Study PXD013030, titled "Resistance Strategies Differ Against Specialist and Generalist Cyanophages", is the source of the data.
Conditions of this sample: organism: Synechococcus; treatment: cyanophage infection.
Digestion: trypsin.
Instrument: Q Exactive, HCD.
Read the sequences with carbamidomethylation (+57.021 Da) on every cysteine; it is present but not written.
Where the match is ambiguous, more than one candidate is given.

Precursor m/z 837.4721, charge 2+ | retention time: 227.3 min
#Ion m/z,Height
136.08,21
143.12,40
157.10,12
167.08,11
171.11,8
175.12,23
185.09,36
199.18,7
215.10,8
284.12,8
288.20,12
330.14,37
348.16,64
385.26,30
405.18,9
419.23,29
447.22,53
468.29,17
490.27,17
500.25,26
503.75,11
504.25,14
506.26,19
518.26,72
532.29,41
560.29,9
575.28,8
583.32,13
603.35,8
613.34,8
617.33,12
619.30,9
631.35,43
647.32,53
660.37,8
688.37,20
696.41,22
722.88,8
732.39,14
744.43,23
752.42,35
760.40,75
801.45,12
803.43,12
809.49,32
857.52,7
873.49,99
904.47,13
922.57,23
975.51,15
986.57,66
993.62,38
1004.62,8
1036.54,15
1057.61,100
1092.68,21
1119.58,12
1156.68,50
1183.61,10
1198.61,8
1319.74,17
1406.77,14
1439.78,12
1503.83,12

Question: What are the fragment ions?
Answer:
ion	m/z
imm. Y	136.08
a2	143.12
int. PS-CO	157.10
int. PS-H2O	167.08
b2	171.11
y1	175.12
int. PS	185.09
y2	288.20
int. PSY-H2O	330.14
int. PSY	348.16
y3	385.26
int. PSYV	447.22
y4-CH4SO	468.29
a5	490.27
b5-H2O	500.25
b5	518.26
y4	532.29
y5-CH4SO	583.32
b6	617.33
int. PSYVAI	631.35
y5	647.32
y11^2	660.37
b7	688.37
y6-CH4SO	696.41
y13^2	752.42
y6	760.40
b8	801.45
y7-CH4SO	809.49
y7	873.49
y8-CH4SO	922.57
y8	986.57
y9-CH4SO	993.62
y9	1057.61
y10-CH4SO	1092.68
y10	1156.68
y11	1319.74
y12	1406.77
y13	1503.83

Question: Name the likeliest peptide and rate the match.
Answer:
1. GIPSYVAILLDM[Oxidation]PLR, very high

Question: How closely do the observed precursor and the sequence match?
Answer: From the calculated m/z, 837.4684, an error of +4.4 ppm follows.

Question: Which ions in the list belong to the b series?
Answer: b2, b5, b6, b7 and b8.

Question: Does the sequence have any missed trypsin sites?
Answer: The peptide contains none.

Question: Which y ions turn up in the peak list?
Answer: y1, y2, y3, y4, y5, y6, y7, y8, y9, y10, y11, y12 and y13.